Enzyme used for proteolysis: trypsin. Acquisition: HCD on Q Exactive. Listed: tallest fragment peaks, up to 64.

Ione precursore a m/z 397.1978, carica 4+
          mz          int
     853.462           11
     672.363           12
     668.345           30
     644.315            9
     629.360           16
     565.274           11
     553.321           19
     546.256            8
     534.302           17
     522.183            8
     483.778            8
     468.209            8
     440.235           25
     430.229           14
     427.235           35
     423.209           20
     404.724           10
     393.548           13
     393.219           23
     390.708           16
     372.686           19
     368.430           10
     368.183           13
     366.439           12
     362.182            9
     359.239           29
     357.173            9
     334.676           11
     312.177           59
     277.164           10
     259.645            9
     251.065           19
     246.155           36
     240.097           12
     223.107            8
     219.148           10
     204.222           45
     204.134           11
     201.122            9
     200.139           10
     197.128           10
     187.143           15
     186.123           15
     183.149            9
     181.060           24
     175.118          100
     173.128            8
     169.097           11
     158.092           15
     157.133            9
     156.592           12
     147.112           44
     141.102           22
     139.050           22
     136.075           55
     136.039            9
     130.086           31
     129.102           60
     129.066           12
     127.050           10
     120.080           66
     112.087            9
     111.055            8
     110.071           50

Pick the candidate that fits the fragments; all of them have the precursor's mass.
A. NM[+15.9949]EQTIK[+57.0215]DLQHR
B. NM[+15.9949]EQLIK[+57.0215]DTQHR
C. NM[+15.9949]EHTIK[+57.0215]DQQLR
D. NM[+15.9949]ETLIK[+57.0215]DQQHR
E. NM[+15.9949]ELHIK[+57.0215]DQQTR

Choice A, NM[+15.9949]EQTIK[+57.0215]DLQHR.

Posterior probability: 90%
Assignments: 175.12 = y1 | 312.18 = y2 | 156.59 = y2(2+) | 440.24 = y3 | 553.32 = y4 | 277.16 = y4(2+) | 668.35 = y5 | 334.68 = y5(2+) | 853.46 = y6 | 427.24 = y6(2+) | 483.78 = y7(2+) | 534.30 = y8(2+) | 158.09 = y1-NH3 | 423.21 = y3-NH3 | 357.17 = int. DLQ | 110.07 = Imm-H | 112.09 = Imm-R-NH3